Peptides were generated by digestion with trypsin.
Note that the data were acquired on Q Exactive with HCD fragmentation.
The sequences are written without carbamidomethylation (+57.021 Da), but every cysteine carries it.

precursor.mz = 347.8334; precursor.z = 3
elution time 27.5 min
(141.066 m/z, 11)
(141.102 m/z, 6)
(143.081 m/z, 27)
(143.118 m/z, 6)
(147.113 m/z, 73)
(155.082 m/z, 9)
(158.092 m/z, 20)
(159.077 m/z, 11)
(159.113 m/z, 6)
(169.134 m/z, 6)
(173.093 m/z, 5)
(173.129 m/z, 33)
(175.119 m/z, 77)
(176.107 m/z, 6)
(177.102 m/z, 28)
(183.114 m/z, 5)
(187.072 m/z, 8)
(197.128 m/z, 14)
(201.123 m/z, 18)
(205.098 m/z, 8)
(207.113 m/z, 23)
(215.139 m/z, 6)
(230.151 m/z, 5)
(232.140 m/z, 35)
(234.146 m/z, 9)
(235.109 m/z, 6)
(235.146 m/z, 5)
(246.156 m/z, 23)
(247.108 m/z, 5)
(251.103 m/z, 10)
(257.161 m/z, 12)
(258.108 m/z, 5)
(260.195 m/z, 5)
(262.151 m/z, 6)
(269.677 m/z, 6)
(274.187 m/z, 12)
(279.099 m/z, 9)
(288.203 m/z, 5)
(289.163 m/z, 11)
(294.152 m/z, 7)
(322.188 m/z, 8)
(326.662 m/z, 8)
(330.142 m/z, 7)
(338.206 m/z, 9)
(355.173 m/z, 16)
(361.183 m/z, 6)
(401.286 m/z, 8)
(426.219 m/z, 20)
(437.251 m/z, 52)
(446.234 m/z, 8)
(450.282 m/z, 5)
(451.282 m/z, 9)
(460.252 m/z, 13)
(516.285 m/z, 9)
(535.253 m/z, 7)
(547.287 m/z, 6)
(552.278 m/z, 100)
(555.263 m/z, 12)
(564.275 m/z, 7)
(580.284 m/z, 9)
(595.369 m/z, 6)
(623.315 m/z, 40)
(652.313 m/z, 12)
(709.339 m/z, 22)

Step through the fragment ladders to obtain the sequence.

Given a precursor m/z of 347.8334 and a charge of 3+, the neutral mass equals 1040.478 Da.

y series, C-terminal residue first, counted from water plus a proton (19.018):
y1 175.119: +156.101 = R
y2 289.163: +114.044 = N
y3 426.219: +137.056 = H
y4 555.263: +129.044 = E
y5 652.313: +97.050 = P
y6 709.339: +57.026 = G
Beyond the last y ion, up to the whole peptide (MH+): 332.15 = a stretch that the mass alone does not identify

Partial sequence: {332.15}GPEHNR.

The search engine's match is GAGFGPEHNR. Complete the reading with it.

Gap 332.15 -> GAGF (332.148)
The whole peptide comes to 1040.479 Da, against 1040.478 measured.

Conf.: 99%
Explained peaks:
mz,ion
175.119,y1
289.163,y2
426.219,y3
555.263,y4
652.313,y5
326.662,y5²⁺
709.339,y6
355.173,y6²⁺
158.092,a3